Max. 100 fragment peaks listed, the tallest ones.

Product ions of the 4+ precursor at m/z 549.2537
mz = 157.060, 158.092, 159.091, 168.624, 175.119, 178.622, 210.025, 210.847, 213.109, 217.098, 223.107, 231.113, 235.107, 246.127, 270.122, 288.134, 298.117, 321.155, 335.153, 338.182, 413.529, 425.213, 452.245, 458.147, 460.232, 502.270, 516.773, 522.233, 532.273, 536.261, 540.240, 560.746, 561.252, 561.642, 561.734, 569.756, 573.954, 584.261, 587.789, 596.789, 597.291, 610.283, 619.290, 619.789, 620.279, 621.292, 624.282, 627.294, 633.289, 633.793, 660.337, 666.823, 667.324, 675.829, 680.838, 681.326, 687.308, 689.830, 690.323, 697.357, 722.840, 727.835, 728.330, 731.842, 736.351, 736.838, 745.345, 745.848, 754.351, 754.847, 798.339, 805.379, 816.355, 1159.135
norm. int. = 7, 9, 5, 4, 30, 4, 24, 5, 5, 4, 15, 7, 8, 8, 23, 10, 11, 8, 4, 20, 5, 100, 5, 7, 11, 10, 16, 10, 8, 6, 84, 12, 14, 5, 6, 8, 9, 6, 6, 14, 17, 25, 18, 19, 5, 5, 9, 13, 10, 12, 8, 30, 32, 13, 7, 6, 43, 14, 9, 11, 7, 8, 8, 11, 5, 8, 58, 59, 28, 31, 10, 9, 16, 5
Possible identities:
1) EWC[Carbamidomethyl]LSGKGPIVLEFDSYR plus a calcium ion in place of two protons (+37.947 Da), site not determined: toss-up
Peak annotations:
m/z 425.213: y3
m/z 540.240: y4
m/z 745.848: b13-H2O++ isotope
m/z 745.345: b13-H2O++
m/z 687.308: y5
m/z 754.847: b13++ isotope
m/z 175.119: y1
m/z 754.351: b13++
m/z 338.182: y2
m/z 816.355: y6
m/z 689.830: b12++
m/z 633.793: b11++ isotope
m/z 522.233: y4-H2O
m/z 633.289: b11++
m/z 798.339: y6-H2O
m/z 624.282: b11-H2O++
m/z 158.092: y1-NH3
m/z 321.155: y2-NH3
m/z 213.109: y3++
m/z 159.091: immonium W
m/z 335.153: y5-H2O++

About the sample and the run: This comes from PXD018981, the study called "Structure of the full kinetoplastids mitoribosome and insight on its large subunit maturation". The study covers Leishmania tarentolae and Trypanosoma cruzi cruzi. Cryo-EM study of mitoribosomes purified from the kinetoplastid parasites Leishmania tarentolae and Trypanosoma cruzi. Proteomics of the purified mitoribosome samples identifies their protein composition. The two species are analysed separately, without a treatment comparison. The proteins had been digested by trypsin. Acquired on Q Exactive.